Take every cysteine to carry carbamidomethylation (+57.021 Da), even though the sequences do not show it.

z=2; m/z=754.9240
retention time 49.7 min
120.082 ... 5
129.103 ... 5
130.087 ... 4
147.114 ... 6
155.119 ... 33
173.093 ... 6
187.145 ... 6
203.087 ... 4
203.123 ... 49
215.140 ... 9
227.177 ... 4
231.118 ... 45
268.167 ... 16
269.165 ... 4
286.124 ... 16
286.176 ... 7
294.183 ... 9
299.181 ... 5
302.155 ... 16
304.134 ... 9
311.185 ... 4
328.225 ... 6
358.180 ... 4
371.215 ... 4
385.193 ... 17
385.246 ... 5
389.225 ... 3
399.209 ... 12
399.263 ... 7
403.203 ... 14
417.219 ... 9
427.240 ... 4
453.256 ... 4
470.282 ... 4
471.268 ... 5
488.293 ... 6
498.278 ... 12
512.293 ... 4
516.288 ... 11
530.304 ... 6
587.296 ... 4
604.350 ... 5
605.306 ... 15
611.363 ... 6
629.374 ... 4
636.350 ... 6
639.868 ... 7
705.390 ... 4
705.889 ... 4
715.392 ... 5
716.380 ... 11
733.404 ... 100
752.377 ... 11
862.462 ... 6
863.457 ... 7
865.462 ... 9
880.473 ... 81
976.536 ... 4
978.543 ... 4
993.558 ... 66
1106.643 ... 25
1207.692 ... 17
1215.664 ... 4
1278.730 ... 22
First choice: VMATLLFPGREFK (confidence 99%)
Mods: none
Mass error: +7.5 ppm
Explained intensity: 83%
Bonds covered: 10 of 12
Protein match: Methylthioribulose-1-phosphate dehydratase (APIP, Q96GX9)
Protein positions: 122-134
Taxon: Homo sapiens
Residues the ladder does not order: G9-E11
Annotated peaks:
120.082 ... 5 <immonium F>
129.103 ... 5 <y1-H2O>
130.087 ... 4 <y1-NH3>
147.114 ... 6 <y1>
155.119 ... 33 <n/a>
173.093 ... 6 <internal-AT>
187.145 ... 6 <internal-TL-CO>
203.087 ... 4 <internal-MA>
203.123 ... 49 <a2>
215.140 ... 9 <internal-TL>
227.177 ... 4 <internal-LL>
231.118 ... 45 <b2>
268.167 ... 16 <internal-ATL-H2O>
269.165 ... 4 <n/a>
286.124 ... 16 <internal-MAT-H2O>
286.176 ... 7 <internal-ATL>
294.183 ... 9 <y2>
299.181 ... 5 <n/a>
302.155 ... 16 <b3>
304.134 ... 9 <internal-MAT>
311.185 ... 4 <internal-PGR>
328.225 ... 6 <internal-TLL>
358.180 ... 4 <n/a>
371.215 ... 4 <n/a>
385.193 ... 17 <b4-H2O>
385.246 ... 5 <n/a>
389.225 ... 3 <n/a>
399.209 ... 12 <n/a>
399.263 ... 7 <internal-ATLL>
403.203 ... 14 <b4>
417.219 ... 9 <internal-MATL>
427.240 ... 4 <n/a>
453.256 ... 4 <n/a>
470.282 ... 4 <n/a>
471.268 ... 5 <n/a>
488.293 ... 6 <a5>
498.278 ... 12 <b5-H2O>
512.293 ... 4 <n/a>
516.288 ... 11 <b5>
530.304 ... 6 <n/a>
587.296 ... 4 <internal-PGREF>
604.350 ... 5 <y10 2+>
605.306 ... 15 <n/a>
611.363 ... 6 <b6-H2O>
629.374 ... 4 <b6>
636.350 ... 6 <y5>
639.868 ... 7 <y11 2+>
705.390 ... 4 <y12 2+>
705.889 ... 4 <y12 2+ iso1>
715.392 ... 5 <y6-H2O>
716.380 ... 11 <y6-NH3>
733.404 ... 100 <y6>
752.377 ... 11 <n/a>
862.462 ... 6 <y7-H2O>
863.457 ... 7 <n/a>
865.462 ... 9 <n/a>
880.473 ... 81 <y7>
976.536 ... 4 <y8-NH3>
978.543 ... 4 <n/a>
993.558 ... 66 <y8>
1106.643 ... 25 <y9>
1207.692 ... 17 <y10>
1215.664 ... 4 <b11>
1278.730 ... 22 <y11>

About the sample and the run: Material from Homo sapiens was analysed. These are HCD spectra.